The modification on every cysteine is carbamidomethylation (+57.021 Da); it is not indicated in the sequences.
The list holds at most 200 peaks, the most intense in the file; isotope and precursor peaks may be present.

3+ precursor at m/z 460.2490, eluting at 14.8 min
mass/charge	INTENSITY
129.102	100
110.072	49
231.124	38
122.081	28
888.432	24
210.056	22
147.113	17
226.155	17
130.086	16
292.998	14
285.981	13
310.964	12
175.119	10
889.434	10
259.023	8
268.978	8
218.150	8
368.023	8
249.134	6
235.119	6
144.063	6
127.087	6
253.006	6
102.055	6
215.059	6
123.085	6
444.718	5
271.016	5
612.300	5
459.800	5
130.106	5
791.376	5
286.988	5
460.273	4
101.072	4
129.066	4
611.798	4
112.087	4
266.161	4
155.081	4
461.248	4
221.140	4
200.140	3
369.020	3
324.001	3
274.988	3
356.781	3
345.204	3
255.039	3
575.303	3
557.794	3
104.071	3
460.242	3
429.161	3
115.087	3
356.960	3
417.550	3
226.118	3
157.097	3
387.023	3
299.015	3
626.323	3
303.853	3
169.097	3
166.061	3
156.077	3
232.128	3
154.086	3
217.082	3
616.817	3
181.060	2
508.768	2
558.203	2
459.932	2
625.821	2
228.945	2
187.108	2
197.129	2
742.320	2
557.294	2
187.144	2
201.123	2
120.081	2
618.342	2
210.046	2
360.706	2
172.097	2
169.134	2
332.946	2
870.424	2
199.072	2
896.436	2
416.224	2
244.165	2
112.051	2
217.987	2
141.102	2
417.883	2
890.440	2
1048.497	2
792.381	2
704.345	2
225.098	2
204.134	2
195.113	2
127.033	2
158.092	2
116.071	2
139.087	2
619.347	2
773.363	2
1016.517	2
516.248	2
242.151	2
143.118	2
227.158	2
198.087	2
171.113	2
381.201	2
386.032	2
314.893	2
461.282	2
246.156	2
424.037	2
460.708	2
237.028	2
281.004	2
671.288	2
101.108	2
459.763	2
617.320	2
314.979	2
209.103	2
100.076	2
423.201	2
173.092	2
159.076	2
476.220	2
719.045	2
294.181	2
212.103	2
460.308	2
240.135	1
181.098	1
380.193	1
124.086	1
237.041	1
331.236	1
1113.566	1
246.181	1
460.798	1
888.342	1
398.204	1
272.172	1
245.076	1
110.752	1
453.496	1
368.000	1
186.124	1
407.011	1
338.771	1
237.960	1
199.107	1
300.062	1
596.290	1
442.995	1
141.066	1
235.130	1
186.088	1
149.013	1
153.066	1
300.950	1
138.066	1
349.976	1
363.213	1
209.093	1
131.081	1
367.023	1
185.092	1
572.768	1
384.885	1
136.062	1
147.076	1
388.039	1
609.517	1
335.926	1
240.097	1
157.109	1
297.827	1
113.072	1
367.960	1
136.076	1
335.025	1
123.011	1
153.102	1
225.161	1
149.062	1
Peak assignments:
mz,ion
147.113,y1 +K
218.150,y2 +A
331.236,y3 +L
575.303,y5 +DE
704.345,y6 +E
791.376,y7 +S
888.432,y8 +P
444.718,y8^2+
1016.517,y9 +K
508.768,y9^2+
1113.566,y10 +P
557.294,y10^2+
625.821,y11^2+ +H
417.550,y11^3+
266.161,b2 +KH
363.213,b3 +P
246.156,b4^2+ +K
1048.497,b9
616.817,b11^2+ +LA
129.102,y1-H2O
130.086,y1-NH3
200.140,y2-H2O
201.123,y2-NH3
773.363,y7-H2O
870.424,y8-H2O
249.134,b2-NH3
345.204,b3-H2O
516.248,b9-NH3^2+
101.108,a1
429.161,internal PSED
558.203,internal PSEDE
671.288,internal PSEDEL
102.055,imm. E
110.072,imm. H
130.106,y1-H2O isotope
417.883,y11^3+ isotope
557.794,y10^2+ isotope
617.320,b11^2+ isotope
626.323,y11^2+ isotope
792.381,y7 isotope
889.434,y8 isotope
890.440,y8 2nd isotope
Candidate peptides:
1. KHPKPSEDELAK (0.99)
Mods: none
Formula: C60H99N17O20
Theoretical neutral mass: 1377.7252 Da
Error: -0.0 ppm
Intensity explained: 39%
Bonds covered: 10 of 11
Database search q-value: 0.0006
Protein match: Uncharacterized protein (BOX15_Mlig013167g5, A0A267EC58)
Protein positions: 87-98
Species: Macrostomum lignano
Precursor neutral mass: 1377.725 Da

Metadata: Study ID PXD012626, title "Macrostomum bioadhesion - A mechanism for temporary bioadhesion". The sample was taken from Macrostomum lignano. Experimental condition: strain: DV1. For digestion, trypsin was used. MS2 spectra: HCD, acquired on Q Exactive.